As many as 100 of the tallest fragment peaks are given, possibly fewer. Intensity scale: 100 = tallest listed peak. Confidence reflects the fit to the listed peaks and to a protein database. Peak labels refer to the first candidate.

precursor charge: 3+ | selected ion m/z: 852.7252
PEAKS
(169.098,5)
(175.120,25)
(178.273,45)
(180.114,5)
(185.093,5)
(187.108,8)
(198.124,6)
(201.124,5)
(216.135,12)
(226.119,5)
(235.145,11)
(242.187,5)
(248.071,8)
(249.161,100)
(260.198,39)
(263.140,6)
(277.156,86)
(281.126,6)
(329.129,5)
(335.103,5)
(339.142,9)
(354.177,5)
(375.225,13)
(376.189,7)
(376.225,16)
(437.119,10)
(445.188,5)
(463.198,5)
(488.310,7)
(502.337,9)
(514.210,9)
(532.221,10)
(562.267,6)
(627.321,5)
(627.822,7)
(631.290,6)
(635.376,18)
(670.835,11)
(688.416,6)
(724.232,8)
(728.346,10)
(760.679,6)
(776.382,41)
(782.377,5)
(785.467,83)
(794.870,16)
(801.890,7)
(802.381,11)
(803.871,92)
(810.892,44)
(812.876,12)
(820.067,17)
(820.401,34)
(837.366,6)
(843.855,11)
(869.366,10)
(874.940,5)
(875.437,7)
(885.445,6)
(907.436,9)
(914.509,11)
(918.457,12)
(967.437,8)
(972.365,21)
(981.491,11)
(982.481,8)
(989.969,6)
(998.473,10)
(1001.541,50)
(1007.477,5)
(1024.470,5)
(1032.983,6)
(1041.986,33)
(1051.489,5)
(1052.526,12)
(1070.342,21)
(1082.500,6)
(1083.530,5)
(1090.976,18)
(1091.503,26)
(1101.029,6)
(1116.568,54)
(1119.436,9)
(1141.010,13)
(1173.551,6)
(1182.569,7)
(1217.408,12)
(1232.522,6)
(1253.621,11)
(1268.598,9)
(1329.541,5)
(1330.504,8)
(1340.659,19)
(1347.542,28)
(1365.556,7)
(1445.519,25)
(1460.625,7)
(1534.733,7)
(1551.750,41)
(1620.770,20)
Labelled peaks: internal VS-H2O 169.098, y1+ 175.120, internal VS 187.108, internal SK-H2O 198.124, internal SK 216.135, internal YV-CO 235.145, internal SC[Carbamidomethyl] 248.071, a2+ 249.161, internal YV 263.140, b2+ 277.156, internal SC[Carbamidomethyl]S 335.103, internal NSH 339.142, b3+ 376.225, internal SC[Carbamidomethyl]SK 463.198, y4+ 502.337, y10++ 627.321, y10++ isotope 627.822, y11++ 670.835, y5+ 688.416, y19+++ 760.679, y13++ 776.382, y6+ 785.467, y14-H3PO4++ 810.892, precursor-H3PO4+++ 820.067, b7-H2O+ 820.401, b15-H3PO4++ 837.366, y15-H3PO4++ 874.940, y15-H3PO4++ isotope 875.437, b8-H3PO4+ 907.436, y7+ 914.509, y16-H3PO4++ 918.457, y16++ 967.437, y17-H3PO4++ 998.473, y8+ 1001.541, y18-H3PO4++ 1041.986, y18++ 1090.976, y9+ 1116.568, y10+ 1253.621, y11+ 1340.659, y13-NH3+ 1534.733, y13+ 1551.750, y14-H3PO4+ 1620.770
Candidates:
* LYVSC[Carbamidomethyl]SKS[Phospho]PNSHDSEPWTLLR | confident, 98%
Mods: carbamidomethylation on C5 and phosphorylation on S8
Elemental formula: C108H167N30O38PS
Theoretical neutral mass: 2555.1516 Da
Mass error: +0.9 ppm
Bonds covered: 13 of 20
Residues the ladder does not order: L1-Y2, S4-C5, S6-S8, P9-N10, T18-L20

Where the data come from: Organisms in this study: Saccharomyces cerevisiae and Homo sapiens. MS used: Orbitrap Fusion Lumos.